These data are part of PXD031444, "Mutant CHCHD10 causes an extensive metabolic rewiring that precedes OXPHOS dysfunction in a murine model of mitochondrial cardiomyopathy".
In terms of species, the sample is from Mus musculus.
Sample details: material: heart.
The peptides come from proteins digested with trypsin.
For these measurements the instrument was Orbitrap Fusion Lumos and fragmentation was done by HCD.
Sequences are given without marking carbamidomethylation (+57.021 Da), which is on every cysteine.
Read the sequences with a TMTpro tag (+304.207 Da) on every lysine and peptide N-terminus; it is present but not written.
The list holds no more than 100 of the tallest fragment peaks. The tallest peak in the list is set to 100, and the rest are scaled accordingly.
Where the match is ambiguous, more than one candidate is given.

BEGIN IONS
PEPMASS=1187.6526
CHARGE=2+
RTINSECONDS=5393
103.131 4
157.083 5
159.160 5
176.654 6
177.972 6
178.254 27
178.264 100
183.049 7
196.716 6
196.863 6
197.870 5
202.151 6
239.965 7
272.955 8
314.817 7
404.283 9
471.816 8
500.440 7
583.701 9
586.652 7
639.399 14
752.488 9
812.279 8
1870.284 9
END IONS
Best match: VGEGFEETLGEAVISTK (uncertain, 40%); or VGEGFEETLGEAVLSTK (outside chance, 20%)
Leucine and isoleucine cannot be told apart here.
Precursor neutral mass: 2373.291 Da
Matched peaks, assuming the first:
404.283 → b1
639.399 → y3
752.488 → y4